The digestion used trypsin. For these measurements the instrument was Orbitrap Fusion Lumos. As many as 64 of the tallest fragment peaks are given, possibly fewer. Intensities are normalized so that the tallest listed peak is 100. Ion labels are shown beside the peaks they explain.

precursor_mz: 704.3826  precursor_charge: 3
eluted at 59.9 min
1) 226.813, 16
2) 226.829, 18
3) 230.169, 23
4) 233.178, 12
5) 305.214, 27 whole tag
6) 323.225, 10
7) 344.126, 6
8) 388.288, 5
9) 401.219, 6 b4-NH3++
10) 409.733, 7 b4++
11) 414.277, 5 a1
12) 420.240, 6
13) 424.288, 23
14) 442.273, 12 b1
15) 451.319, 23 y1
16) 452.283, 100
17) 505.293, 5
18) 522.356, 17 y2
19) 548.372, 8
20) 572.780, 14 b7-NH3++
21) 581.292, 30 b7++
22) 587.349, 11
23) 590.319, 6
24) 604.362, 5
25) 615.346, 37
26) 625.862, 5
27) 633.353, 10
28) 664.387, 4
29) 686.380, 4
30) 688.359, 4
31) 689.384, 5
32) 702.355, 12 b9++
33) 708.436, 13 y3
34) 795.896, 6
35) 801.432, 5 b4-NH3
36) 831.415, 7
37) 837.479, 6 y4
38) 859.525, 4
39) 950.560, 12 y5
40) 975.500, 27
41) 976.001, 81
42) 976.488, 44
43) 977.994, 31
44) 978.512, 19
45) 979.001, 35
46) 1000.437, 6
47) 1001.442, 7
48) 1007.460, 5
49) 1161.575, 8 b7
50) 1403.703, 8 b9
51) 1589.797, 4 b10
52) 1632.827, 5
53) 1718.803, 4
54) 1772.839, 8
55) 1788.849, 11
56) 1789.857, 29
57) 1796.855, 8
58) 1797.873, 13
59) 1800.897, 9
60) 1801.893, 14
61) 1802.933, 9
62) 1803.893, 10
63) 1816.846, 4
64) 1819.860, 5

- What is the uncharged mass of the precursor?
  2110.126 Da, calculated as (m/z − 1.00728) × 3.

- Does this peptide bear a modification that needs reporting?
  Yes, a TMTpro tag on the N-terminus and a TMTpro tag on K12.

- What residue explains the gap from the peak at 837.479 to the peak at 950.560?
  The gap is 113.081, which matches leucine or isoleucine (L/I), residue mass 113.084.

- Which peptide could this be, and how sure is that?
  [TMTpro]-HYGRPMDIEWAK[TMTpro]
Probability correct: 99%

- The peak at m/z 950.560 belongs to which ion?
  Peak m/z 950.560 -> y5: the last 5 residues (IEWAK), charge 1+.

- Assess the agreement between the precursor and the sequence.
  The m/z calculates to 704.3832, so the error is -0.9 ppm.

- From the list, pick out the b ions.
  b1, b4, b7, b9 and b10.